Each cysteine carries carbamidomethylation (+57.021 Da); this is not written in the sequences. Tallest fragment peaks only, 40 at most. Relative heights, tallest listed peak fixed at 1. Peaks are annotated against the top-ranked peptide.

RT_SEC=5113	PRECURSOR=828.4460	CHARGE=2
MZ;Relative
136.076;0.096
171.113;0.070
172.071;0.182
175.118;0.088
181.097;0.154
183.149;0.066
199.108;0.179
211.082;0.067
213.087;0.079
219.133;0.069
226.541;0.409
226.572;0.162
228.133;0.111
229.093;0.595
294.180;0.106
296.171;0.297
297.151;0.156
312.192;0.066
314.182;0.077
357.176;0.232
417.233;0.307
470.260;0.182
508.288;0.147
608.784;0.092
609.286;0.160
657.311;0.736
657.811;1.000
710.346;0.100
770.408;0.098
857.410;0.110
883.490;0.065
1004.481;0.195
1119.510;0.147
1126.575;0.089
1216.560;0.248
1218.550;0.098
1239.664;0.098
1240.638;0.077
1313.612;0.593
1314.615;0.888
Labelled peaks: {"b2": 172.071, "y2": 219.133, "y4": 417.233, "b6": 657.311, "b7": 770.408, "b8": 883.490, "b10": 1126.575, "b11": 1239.664}
Peptide call: GNKDIEIIENIPTLS - secure, 99%
Mods: none
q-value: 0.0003
Source protein: ABC transporter substrate-binding protein (CBS1_09695, A0ABX5QTY2)
Residues: 323-337
Cleavage: one end was not made by the enzyme

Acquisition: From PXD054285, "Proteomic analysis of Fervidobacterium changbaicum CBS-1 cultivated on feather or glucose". The sample was prepared from Fervidobacterium changbaicum. Conditions of this sample: strain: CBS-1; genome: CP026721. Digest: trypsin. Data acquired on Orbitrap Exploris 480.